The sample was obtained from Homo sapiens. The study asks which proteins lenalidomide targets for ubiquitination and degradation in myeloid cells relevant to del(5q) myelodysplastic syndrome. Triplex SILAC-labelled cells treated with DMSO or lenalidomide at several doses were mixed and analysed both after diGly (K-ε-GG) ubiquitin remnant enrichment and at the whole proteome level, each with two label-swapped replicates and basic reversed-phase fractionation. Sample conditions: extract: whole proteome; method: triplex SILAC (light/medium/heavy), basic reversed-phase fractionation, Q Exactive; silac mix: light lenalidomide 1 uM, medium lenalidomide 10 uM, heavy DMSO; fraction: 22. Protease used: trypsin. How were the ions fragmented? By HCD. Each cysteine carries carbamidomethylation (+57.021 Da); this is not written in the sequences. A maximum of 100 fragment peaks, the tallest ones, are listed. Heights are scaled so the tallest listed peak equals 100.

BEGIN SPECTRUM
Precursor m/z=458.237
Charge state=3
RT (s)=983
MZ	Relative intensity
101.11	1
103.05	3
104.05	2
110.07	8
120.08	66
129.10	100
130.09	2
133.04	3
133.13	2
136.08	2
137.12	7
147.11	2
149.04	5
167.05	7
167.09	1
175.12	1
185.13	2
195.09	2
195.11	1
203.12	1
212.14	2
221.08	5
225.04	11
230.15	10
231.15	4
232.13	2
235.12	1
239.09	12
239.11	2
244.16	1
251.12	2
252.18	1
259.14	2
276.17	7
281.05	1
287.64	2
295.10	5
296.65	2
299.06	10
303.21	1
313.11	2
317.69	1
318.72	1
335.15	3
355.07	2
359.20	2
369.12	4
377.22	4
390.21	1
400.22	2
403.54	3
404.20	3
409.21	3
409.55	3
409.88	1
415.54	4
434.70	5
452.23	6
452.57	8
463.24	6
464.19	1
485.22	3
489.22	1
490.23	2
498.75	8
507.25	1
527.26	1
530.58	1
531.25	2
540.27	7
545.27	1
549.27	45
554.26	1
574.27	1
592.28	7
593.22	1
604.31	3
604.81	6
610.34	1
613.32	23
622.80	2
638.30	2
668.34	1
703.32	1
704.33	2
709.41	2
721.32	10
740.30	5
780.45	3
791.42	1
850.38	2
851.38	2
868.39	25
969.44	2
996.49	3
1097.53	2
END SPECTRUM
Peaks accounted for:
101.11	immonium K
120.08	immonium F
129.10	y1-H2O
130.09	y1-NH3
133.04	immonium C(cam)
147.11	y1
212.14	int KT-H2O
230.15	int KT
232.13	y3^2+
259.14	b2-NH3
276.17	b2
287.64	y4-H2O^2+
296.65	y4^2+
303.21	y2
317.69	b5-H2O^2+
359.20	b3-H2O
377.22	b3
409.21	y9^3+
409.55	y9^3+ 13C
434.70	y6^2+
452.23	precursor-H2O^3+
452.57	precursor-H2O^3+ 13C
463.24	y3
490.23	y7-NH3^2+
498.75	y7^2+
540.27	y8-H2O^2+
549.27	y8^2+
574.27	y4-H2O
592.28	y4
604.31	y9-H2O^2+
604.81	y9-NH3^2+
613.32	y9^2+
703.32	y5-H2O
721.32	y5
850.38	y6-H2O
868.39	y6
996.49	y7
1097.53	y8
Assignment: FKTKFEECRK
Confidence in the match: 0.99
PTMs: only the fixed ones
Chemical formula: C61H97N17O17S
Explained intensity: 70%
From protein: Ran-specific GTPase-activating protein (RANBP1, P43487)